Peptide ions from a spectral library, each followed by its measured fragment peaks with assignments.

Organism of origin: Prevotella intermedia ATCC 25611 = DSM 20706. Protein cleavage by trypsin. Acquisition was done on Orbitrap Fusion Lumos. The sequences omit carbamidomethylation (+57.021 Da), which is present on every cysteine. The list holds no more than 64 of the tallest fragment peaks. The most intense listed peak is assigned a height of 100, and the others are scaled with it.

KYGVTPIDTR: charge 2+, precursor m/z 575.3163
(276.167, 100) y2
(858.468, 81) y8
(129.102, 73)
(1021.532, 59) y9
(836.382, 36)
(702.378, 34) y6
(601.331, 30) y5
(214.119, 28)
(874.465, 27) b8
(244.166, 27)
(84.080, 24) K-NH3 immonium
(772.384, 21)
(258.145, 18) int(GVT)
(546.783, 17)
(418.695, 16)
(1092.559, 16)
(228.134, 15)
(315.167, 14) b6-NH3^2+
(117.102, 13)
(187.108, 12)
(633.315, 11)
(211.108, 11)
(292.166, 9) b2
(748.886, 9)
(136.076, 9) Y immonium
(937.430, 9)
(247.144, 8)
(460.214, 8)
(655.836, 8)
(120.081, 8)
(620.317, 8)
(801.448, 8) y7
(849.401, 8)
(549.304, 7) b5
(147.113, 7)
(159.113, 7)
(216.098, 7)
(298.140, 7)
(537.778, 7)
(175.119, 7) y1
(496.208, 7)
(420.261, 7) a4
(739.329, 7)
(566.807, 7) prec-NH3^2+
(294.148, 6)
(448.256, 6) b4
(226.155, 6)
(297.156, 6)
(275.139, 6) b2-NH3
(819.414, 6)
(101.107, 5) a1
(440.744, 5)
(880.479, 5)
(197.092, 5)
(531.292, 5) b5-H2O
(743.420, 5)
(276.065, 5)
(116.070, 5)
(606.361, 5)
(711.379, 5)
(274.155, 5) b2-H2O
(326.171, 4) int(PID)
(369.177, 4)
(543.241, 4)
Match probability: 0.99

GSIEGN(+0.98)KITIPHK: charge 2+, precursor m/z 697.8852
(381.224, 100) y3
(235.119, 38) int(PH)
(1014.545, 32) b10
(240.135, 28) b3-H2O
(363.215, 25) y3-H2O
(569.316, 18) y10^2+
(708.441, 17) y6
(757.409, 15)
(1008.588, 15) y9
(625.858, 14) y11^2+
(996.539, 14) b10-H2O
(284.172, 13) y2
(1138.629, 13) y10 iso1
(800.415, 13) b8
(1137.627, 13) y10
(901.464, 12) b9
(801.741, 12)
(688.878, 10) prec-H2O^2+
(559.238, 10) b6
(825.697, 10)
(419.518, 10)
(110.071, 9) H immonium
(478.705, 9)
(606.973, 9)
(535.237, 9)
(220.221, 9)
(567.181, 9)
(206.282, 8)
(166.061, 8)
(169.085, 7)
(147.113, 7) y1
(129.102, 7) y1-H2O
(149.504, 6)
(121.214, 6)
(108.364, 6)
(133.774, 5)
(114.600, 5)
(102.789, 4)
(92.942, 4)
(92.537, 4)
Match probability: 0.98

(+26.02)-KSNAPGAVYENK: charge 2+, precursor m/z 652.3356
(877.440, 100) y8
(643.823, 80) prec-NH3^2+
(261.156, 69) y2
(751.409, 58) b8
(129.102, 58) y1-H2O
(427.230, 47) b4
(155.118, 45) b1
(553.261, 36) y4
(226.118, 31) int(APG)
(136.075, 28) Y immonium
(410.204, 27) b4-NH3
(147.113, 24) y1
(1043.515, 24) b10
(1149.552, 21) y11
(635.316, 21) b7-NH3
(617.295, 20) int(PGAVYE)
(914.475, 19) b9
(244.129, 19) y2-NH3
(127.123, 19) a1
(1062.522, 18) y10
(643.331, 18) prec-H2O^2+
(1158.548, 16)
(372.188, 15) y3-H2O
(218.150, 15)
(293.113, 15) int(YE)
(201.086, 14)
(330.129, 14)
(588.274, 14)
(948.474, 14) y9
(390.198, 13) y3
(860.420, 12) y8-NH3
(543.314, 12)
(130.086, 12) y1-NH3
(339.165, 12) b3-NH3
(734.385, 12) b8-NH3
(110.096, 11)
(399.235, 10) a4
(628.837, 10)
(325.187, 10) int(PGAV)
(178.246, 9)
(242.150, 9) b2
(897.444, 9) b9-NH3
(173.092, 9)
(1157.562, 9) b11
(265.118, 8) int(YE-CO)
(536.235, 8) y4-NH3
(175.118, 7)
(356.193, 7) b3
(197.128, 7)
(392.186, 7)
(582.311, 7)
(780.393, 7) y7
(859.433, 6) y8-H2O
(382.208, 6)
(553.308, 6) a6
(1026.485, 6) b10-NH3
(243.145, 6) y2-H2O
(488.248, 6) int(PGAVY)
(581.306, 6) b6
(297.192, 6)
(198.124, 6)
(337.151, 5)
(409.221, 5) b4-H2O
(446.792, 5)
Match probability: 0.90

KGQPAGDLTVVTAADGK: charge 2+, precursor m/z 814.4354
(204.134, 100) y2
(319.162, 93) y3
(1314.692, 68) y14
(314.183, 56) b3
(967.518, 46) b10
(129.102, 42) y1-H2O
(1424.737, 40) b15
(562.285, 36) y6
(661.353, 35) y7
(461.236, 32) y5
(390.198, 31) y4
(805.432, 29) prec-H2O^2+
(147.113, 27) y1
(297.156, 27) b3-NH3
(296.172, 26) b3-H2O
(252.134, 22)
(1066.583, 21) b11
(575.318, 17) b12-H2O^2+
(868.450, 17) b9
(1146.605, 17) y12
(341.146, 16) int(PAGD)
(654.330, 16) b7
(195.113, 16)
(1309.721, 16) b14
(760.422, 15) y8
(525.265, 15)
(186.124, 15) b2
(1167.633, 14) b12
(301.151, 14) y3-H2O
(130.086, 14) y1-NH3
(186.087, 13) int(GQ)
(1067.603, 12)
(658.353, 12)
(1120.460, 12)
(1499.776, 12) y16
(212.139, 11)
(708.348, 11)
(475.259, 11) b10-H2O^2+
(596.826, 11)
(950.499, 11) b10-NH3
(474.772, 11)
(328.093, 11)
(242.701, 10)
(169.097, 10) b2-NH3
(354.715, 10)
(635.294, 10)
(226.119, 10) int(QP)
(257.678, 10)
(513.925, 10)
(188.354, 9)
(417.911, 9)
(141.102, 8)
(136.075, 8)
(110.071, 8)
(114.116, 7)
(157.856, 7)
(124.651, 7)
(129.910, 7)
(106.828, 6)
(112.564, 6)
(101.107, 5) a1
Match probability: 0.99